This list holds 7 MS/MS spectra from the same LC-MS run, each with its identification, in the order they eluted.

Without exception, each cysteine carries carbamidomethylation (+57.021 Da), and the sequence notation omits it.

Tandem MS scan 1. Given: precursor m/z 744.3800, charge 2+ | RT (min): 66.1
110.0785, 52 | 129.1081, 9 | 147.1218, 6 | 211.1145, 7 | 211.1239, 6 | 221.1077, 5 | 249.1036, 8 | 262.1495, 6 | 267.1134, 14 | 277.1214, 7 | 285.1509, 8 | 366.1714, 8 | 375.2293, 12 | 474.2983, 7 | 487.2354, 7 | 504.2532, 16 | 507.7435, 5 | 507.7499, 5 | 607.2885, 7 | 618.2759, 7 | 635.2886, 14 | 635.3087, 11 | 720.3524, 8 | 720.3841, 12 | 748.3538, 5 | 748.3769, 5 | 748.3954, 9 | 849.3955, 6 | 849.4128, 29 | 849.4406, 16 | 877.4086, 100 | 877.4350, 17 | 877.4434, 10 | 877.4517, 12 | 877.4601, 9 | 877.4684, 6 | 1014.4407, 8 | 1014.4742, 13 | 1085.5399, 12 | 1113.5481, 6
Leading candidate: ARFEMIEHVLDK
Confidence in the match: 99%
Next best: none
Chemical formula: C66H106N18O19S
Mass error: -9.9 ppm
Bond coverage: 7 of 11
Order not shown by the fragments: A1-E4, D11-K12
Ions assigned:
110.0785, 52 (none) | 129.1081, 9 (none) | 147.1218, 6 (none) | 211.1145, 7 (b2-NH3) | 211.1239, 6 (none) | 221.1077, 5 (none) | 249.1036, 8 (none) | 262.1495, 6 (y2) | 267.1134, 14 (none) | 277.1214, 7 (none) | 285.1509, 8 (none) | 366.1714, 8 (b6-NH3 2+) | 375.2293, 12 (y3) | 474.2983, 7 (y4) | 487.2354, 7 (b4-NH3) | 504.2532, 16 (b4) | 507.7435, 5 (b8 2+) | 507.7499, 5 (none) | 607.2885, 7 (none) | 618.2759, 7 (b5-NH3) | 635.2886, 14 (b5) | 635.3087, 11 (none) | 720.3524, 8 (none) | 720.3841, 12 (a6) | 748.3538, 5 (none) | 748.3769, 5 (b6) | 748.3954, 9 (none) | 849.3955, 6 (none) | 849.4128, 29 (none) | 849.4406, 16 (none) | 877.4086, 100 (none) | 877.4350, 17 (b7) | 877.4434, 10 (none) | 877.4517, 12 (none) | 877.4601, 9 (none) | 877.4684, 6 (none) | 1014.4407, 8 (none) | 1014.4742, 13 (b8) | 1085.5399, 12 (a9) | 1113.5481, 6 (b9)

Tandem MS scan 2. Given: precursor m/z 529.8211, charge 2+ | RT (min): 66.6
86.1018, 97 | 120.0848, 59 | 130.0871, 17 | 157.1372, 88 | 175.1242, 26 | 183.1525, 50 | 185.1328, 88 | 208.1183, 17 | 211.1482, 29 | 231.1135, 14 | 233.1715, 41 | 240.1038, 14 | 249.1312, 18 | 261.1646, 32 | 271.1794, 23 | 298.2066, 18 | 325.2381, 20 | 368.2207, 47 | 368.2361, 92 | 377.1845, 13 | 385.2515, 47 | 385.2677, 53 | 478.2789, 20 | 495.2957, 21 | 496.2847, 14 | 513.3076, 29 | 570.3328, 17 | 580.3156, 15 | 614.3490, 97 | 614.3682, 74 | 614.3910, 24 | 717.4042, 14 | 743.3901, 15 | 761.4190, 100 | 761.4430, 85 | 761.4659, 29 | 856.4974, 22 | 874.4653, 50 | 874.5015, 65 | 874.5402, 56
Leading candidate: ALLFTQPIR
Confidence in the match: 99%
Next best: none
Chemical formula: C50H83N13O12
Mass error: -0.7 ppm
Bond coverage: 5 of 8
Source protein: Uncharacterized protein HP_0396 (HP_0396, O25157)
Residues: 43-51
Order not shown by the fragments: A1-L2, P7-R9
Ions assigned:
86.1018, 97 (none) | 120.0848, 59 (none) | 130.0871, 17 (none) | 157.1372, 88 (a2) | 175.1242, 26 (none) | 183.1525, 50 (none) | 185.1328, 88 (b2) | 208.1183, 17 (none) | 211.1482, 29 (none) | 231.1135, 14 (none) | 233.1715, 41 (none) | 240.1038, 14 (none) | 249.1312, 18 (none) | 261.1646, 32 (none) | 271.1794, 23 (y2-NH3) | 298.2066, 18 (b3) | 325.2381, 20 (none) | 368.2207, 47 (none) | 368.2361, 92 (y3-NH3) | 377.1845, 13 (none) | 385.2515, 47 (y3) | 385.2677, 53 (none) | 478.2789, 20 (none) | 495.2957, 21 (y4-H2O) | 496.2847, 14 (y4-NH3) | 513.3076, 29 (y4) | 570.3328, 17 (none) | 580.3156, 15 (none) | 614.3490, 97 (none) | 614.3682, 74 (y5) | 614.3910, 24 (none) | 717.4042, 14 (none) | 743.3901, 15 (y6-H2O) | 761.4190, 100 (y6) | 761.4430, 85 (none) | 761.4659, 29 (none) | 856.4974, 22 (y7-H2O) | 874.4653, 50 (none) | 874.5015, 65 (y7) | 874.5402, 56 (none)

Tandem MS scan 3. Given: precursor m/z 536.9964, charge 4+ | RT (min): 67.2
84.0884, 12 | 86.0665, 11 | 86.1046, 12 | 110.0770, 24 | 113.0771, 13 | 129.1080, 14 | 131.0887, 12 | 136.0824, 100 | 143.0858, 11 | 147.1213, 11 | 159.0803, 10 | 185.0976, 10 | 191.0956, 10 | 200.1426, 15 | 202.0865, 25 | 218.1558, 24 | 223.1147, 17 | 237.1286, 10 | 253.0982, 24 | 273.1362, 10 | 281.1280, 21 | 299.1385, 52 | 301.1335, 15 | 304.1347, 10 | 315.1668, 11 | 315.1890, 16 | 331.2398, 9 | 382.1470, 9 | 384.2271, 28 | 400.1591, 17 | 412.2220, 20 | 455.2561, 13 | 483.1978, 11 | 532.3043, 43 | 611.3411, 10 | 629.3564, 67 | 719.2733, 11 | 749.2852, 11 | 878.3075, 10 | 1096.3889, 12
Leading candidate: GTYSMEFDHYGEVPSNIAK
Confidence in the match: 90%
Next best: none
Chemical formula: C95H137N23O32S
Mass error: +2.1 ppm
Bond coverage: 5 of 18
Source protein: Elongation factor G (fusA, P56002)
Residues: 666-684
Order not shown by the fragments: G1-T2, Y3-V13, S15-N16, A18-K19
Ions assigned:
84.0884, 12 (none) | 86.0665, 11 (none) | 86.1046, 12 (none) | 110.0770, 24 (none) | 113.0771, 13 (none) | 129.1080, 14 (none) | 131.0887, 12 (a2) | 136.0824, 100 (none) | 143.0858, 11 (none) | 147.1213, 11 (none) | 159.0803, 10 (b2) | 185.0976, 10 (none) | 191.0956, 10 (none) | 200.1426, 15 (y2-H2O) | 202.0865, 25 (none) | 218.1558, 24 (y2) | 223.1147, 17 (none) | 237.1286, 10 (none) | 253.0982, 24 (none) | 273.1362, 10 (none) | 281.1280, 21 (internal PSN-H2O) | 299.1385, 52 (internal PSN) | 301.1335, 15 (none) | 304.1347, 10 (b3-H2O) | 315.1668, 11 (internal SNI) | 315.1890, 16 (y6 2+) | 331.2398, 9 (y3) | 382.1470, 9 (internal YSM) | 384.2271, 28 (none) | 400.1591, 17 (none) | 412.2220, 20 (internal PSNI) | 455.2561, 13 (none) | 483.1978, 11 (internal TYSM) | 532.3043, 43 (y5) | 611.3411, 10 (y6-H2O) | 629.3564, 67 (y6) | 719.2733, 11 (none) | 749.2852, 11 (none) | 878.3075, 10 (none) | 1096.3889, 12 (none)

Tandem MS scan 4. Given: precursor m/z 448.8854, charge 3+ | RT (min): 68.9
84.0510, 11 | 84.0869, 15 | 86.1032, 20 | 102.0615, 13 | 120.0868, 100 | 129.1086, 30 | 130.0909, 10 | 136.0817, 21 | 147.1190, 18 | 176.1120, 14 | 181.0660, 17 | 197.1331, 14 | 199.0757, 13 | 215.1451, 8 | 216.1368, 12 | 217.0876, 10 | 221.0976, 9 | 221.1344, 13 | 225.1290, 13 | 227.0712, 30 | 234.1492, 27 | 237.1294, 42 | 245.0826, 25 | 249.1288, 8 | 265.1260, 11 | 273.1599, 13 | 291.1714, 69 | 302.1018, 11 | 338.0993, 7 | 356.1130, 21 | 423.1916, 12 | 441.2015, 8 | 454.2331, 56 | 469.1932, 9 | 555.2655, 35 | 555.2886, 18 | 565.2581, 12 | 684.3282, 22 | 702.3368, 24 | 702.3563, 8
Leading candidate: EDELGVFTYGSK
Confidence in the match: 99%
Next best: none
Chemical formula: C60H89N13O22
Mass error: +7.3 ppm
Bond coverage: 7 of 11
Order not shown by the fragments: E1-D2, E3-V6
Ions assigned:
84.0510, 11 (none) | 84.0869, 15 (none) | 86.1032, 20 (none) | 102.0615, 13 (none) | 120.0868, 100 (none) | 129.1086, 30 (none) | 130.0909, 10 (y1-NH3) | 136.0817, 21 (none) | 147.1190, 18 (y1) | 176.1120, 14 (none) | 181.0660, 17 (none) | 197.1331, 14 (none) | 199.0757, 13 (none) | 215.1451, 8 (none) | 216.1368, 12 (y2-H2O) | 217.0876, 10 (a2) | 221.0976, 9 (internal YG) | 221.1344, 13 (internal FT-CO) | 225.1290, 13 (none) | 227.0712, 30 (b2-H2O) | 234.1492, 27 (y2) | 237.1294, 42 (internal TY-CO) | 245.0826, 25 (b2) | 249.1288, 8 (internal FT) | 265.1260, 11 (internal TY) | 273.1599, 13 (y3-H2O) | 291.1714, 69 (y3) | 302.1018, 11 (none) | 338.0993, 7 (none) | 356.1130, 21 (b3-H2O) | 423.1916, 12 (none) | 441.2015, 8 (none) | 454.2331, 56 (y4) | 469.1932, 9 (b4-H2O) | 555.2655, 35 (none) | 555.2886, 18 (y5) | 565.2581, 12 (none) | 684.3282, 22 (none) | 702.3368, 24 (none) | 702.3563, 8 (y6)

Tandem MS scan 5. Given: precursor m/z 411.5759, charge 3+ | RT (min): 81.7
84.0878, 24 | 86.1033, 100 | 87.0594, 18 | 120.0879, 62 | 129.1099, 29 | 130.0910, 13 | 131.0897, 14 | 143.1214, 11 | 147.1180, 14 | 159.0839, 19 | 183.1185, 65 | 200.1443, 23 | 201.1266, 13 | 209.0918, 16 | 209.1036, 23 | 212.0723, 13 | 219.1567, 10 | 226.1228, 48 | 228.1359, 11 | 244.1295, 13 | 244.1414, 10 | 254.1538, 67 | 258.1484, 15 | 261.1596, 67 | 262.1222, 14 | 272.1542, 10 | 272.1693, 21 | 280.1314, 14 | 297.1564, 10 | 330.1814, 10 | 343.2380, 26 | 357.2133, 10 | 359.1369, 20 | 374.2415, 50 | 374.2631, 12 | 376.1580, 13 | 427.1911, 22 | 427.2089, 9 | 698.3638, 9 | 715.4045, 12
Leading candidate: ISAVFNNILNK
Confidence in the match: 99%
Next best: none
Chemical formula: C56H93N15O16
Mass error: +10.9 ppm
Bond coverage: 6 of 10
Order not shown by the fragments: I1-S2, V4-F5, N6-I8
Ions assigned:
84.0878, 24 (none) | 86.1033, 100 (none) | 87.0594, 18 (none) | 120.0879, 62 (none) | 129.1099, 29 (none) | 130.0910, 13 (y1-NH3) | 131.0897, 14 (none) | 143.1214, 11 (none) | 147.1180, 14 (y1) | 159.0839, 19 (none) | 183.1185, 65 (b2-H2O) | 200.1443, 23 (none) | 201.1266, 13 (b2) | 209.0918, 16 (none) | 209.1036, 23 (none) | 212.0723, 13 (none) | 219.1567, 10 (none) | 226.1228, 48 (none) | 228.1359, 11 (none) | 244.1295, 13 (y2-NH3) | 244.1414, 10 (none) | 254.1538, 67 (b3-H2O) | 258.1484, 15 (internal SAV) | 261.1596, 67 (y2) | 262.1222, 14 (none) | 272.1542, 10 (b3) | 272.1693, 21 (none) | 280.1314, 14 (none) | 297.1564, 10 (none) | 330.1814, 10 (none) | 343.2380, 26 (none) | 357.2133, 10 (y3-NH3) | 359.1369, 20 (none) | 374.2415, 50 (y3) | 374.2631, 12 (none) | 376.1580, 13 (none) | 427.1911, 22 (none) | 427.2089, 9 (none) | 698.3638, 9 (y6-NH3) | 715.4045, 12 (y6)

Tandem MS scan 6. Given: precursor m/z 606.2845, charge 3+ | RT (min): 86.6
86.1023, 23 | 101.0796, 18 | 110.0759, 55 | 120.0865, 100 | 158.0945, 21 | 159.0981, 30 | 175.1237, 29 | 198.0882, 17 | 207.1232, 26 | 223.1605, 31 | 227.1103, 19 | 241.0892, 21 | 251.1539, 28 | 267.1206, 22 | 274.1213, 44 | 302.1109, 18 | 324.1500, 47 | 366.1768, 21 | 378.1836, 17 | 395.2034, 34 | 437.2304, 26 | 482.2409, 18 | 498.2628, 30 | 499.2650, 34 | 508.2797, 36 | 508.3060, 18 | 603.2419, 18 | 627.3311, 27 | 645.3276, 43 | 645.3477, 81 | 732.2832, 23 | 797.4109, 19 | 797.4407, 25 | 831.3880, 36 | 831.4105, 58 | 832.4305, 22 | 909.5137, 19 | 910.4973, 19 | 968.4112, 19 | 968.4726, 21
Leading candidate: QSFEEEVHWHIYGR
Confidence in the match: 90%
Next best: none
Chemical formula: C83H113N23O24
Mass error: -0.7 ppm
Bond coverage: 6 of 13
Order not shown by the fragments: Q1-V7, Y12-G13
Ions assigned:
86.1023, 23 (none) | 101.0796, 18 (none) | 110.0759, 55 (none) | 120.0865, 100 (none) | 158.0945, 21 (y1-NH3) | 159.0981, 30 (none) | 175.1237, 29 (y1) | 198.0882, 17 (b2-H2O) | 207.1232, 26 (none) | 223.1605, 31 (none) | 227.1103, 19 (none) | 241.0892, 21 (none) | 251.1539, 28 (none) | 267.1206, 22 (none) | 274.1213, 44 (none) | 302.1109, 18 (none) | 324.1500, 47 (none) | 366.1768, 21 (internal EVH) | 378.1836, 17 (y3-NH3) | 395.2034, 34 (y3) | 437.2304, 26 (internal WHI) | 482.2409, 18 (none) | 498.2628, 30 (none) | 499.2650, 34 (none) | 508.2797, 36 (y4) | 508.3060, 18 (none) | 603.2419, 18 (b5-H2O) | 627.3311, 27 (none) | 645.3276, 43 (none) | 645.3477, 81 (y5) | 732.2832, 23 (b6-H2O) | 797.4109, 19 (none) | 797.4407, 25 (none) | 831.3880, 36 (none) | 831.4105, 58 (y6) | 832.4305, 22 (none) | 909.5137, 19 (none) | 910.4973, 19 (none) | 968.4112, 19 (b8-H2O) | 968.4726, 21 (y7)

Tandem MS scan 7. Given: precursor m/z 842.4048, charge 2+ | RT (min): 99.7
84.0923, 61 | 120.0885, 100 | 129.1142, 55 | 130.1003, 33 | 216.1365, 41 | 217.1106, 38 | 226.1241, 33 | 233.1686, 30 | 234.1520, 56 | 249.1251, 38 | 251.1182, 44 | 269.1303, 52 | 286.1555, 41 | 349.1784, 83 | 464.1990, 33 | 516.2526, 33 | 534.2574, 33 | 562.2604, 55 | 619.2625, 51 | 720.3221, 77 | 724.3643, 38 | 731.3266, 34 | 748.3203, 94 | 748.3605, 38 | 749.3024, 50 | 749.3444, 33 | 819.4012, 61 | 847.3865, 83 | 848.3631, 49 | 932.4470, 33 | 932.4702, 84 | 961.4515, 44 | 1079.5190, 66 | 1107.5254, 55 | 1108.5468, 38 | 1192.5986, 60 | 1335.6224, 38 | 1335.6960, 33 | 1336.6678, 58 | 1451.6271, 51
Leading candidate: ERFEGEVLFLDDSK
Confidence in the match: 99%
Next best: none
Chemical formula: C75H114N18O26
Mass error: -11.9 ppm
Bond coverage: 10 of 13
Source protein: Chemotaxis protein CheV3 (cheV3, O25154)
Residues: 177-190
Order not shown by the fragments: E1-R2, F3-E4, S13-K14
Ions assigned:
84.0923, 61 (none) | 120.0885, 100 (none) | 129.1142, 55 (imm R) | 130.1003, 33 (none) | 216.1365, 41 (y2-H2O) | 217.1106, 38 (y2-NH3) | 226.1241, 33 (none) | 233.1686, 30 (none) | 234.1520, 56 (y2) | 249.1251, 38 (none) | 251.1182, 44 (none) | 269.1303, 52 (b2-NH3) | 286.1555, 41 (b2) | 349.1784, 83 (y3) | 464.1990, 33 (y4) | 516.2526, 33 (none) | 534.2574, 33 (a4) | 562.2604, 55 (b4) | 619.2625, 51 (b5) | 720.3221, 77 (a6) | 724.3643, 38 (y6) | 731.3266, 34 (b6-NH3) | 748.3203, 94 (b6) | 748.3605, 38 (none) | 749.3024, 50 (none) | 749.3444, 33 (none) | 819.4012, 61 (y7-H2O) | 847.3865, 83 (b7) | 848.3631, 49 (none) | 932.4470, 33 (none) | 932.4702, 84 (none) | 961.4515, 44 (none) | 1079.5190, 66 (none) | 1107.5254, 55 (b9) | 1108.5468, 38 (b9 isotope) | 1192.5986, 60 (none) | 1335.6224, 38 (b11) | 1335.6960, 33 (none) | 1336.6678, 58 (none) | 1451.6271, 51 (none)

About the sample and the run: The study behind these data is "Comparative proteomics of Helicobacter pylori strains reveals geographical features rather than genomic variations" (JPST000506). Sample details: organism: Helicobacter pylori. Digestion of the proteins employed trypsin.